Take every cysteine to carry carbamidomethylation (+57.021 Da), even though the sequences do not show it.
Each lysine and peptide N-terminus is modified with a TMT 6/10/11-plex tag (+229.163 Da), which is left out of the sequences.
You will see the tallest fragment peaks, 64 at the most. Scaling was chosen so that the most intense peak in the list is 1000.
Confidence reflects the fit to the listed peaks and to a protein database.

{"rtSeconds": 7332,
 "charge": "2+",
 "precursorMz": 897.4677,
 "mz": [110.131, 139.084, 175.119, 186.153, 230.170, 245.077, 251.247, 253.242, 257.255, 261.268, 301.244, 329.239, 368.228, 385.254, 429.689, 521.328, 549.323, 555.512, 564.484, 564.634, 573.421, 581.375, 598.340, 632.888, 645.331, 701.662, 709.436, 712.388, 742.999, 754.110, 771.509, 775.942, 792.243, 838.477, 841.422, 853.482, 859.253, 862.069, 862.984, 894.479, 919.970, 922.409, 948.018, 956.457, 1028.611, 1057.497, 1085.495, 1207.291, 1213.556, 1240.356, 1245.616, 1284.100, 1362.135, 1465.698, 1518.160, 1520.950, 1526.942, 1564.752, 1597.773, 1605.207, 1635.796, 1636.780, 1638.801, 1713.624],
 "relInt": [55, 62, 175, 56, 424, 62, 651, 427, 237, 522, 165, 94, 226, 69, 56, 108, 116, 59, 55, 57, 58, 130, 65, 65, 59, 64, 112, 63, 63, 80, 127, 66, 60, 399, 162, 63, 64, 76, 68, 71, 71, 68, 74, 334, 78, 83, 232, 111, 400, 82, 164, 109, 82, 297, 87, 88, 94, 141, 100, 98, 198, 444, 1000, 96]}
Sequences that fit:
* VGYYEDEQPVPLR (0.99)
Matched intensity: 37%
Bond coverage: 9 of 12
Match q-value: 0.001
Species: Mytilus galloprovincialis
Measured neutral mass: 1792.921 Da
Residues the ladder does not order: G2-Y3, P9-V10, P11-L12
Ions assigned: y1 (175.12), y3 (385.25), y5 (581.38), y6 (709.44), y7 (838.48), y10 (1245.62), y12 (1465.70), b1 (329.24), b3 (549.32), b4 (712.39), b5 (841.42), b6 (956.46), b7 (1085.50), b8 (1213.56), y3-NH3 (368.23), a1 (301.24), a3 (521.33), a7 (1057.50), tag ion (230.17)

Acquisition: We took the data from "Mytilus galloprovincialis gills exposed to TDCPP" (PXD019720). Taxonomy: Mytilus galloprovincialis. Recorded for this sample: run type: fraction series; material: gills; mixed conditions: control, solvent control (acetone) and TDCPP 10 µg/L at 7 and 28 days; extract: high pH reversed-phase peptide fraction; fraction: fraction 2. Digestion enzyme: trypsin. The peptides were measured on LTQ Orbitrap Elite.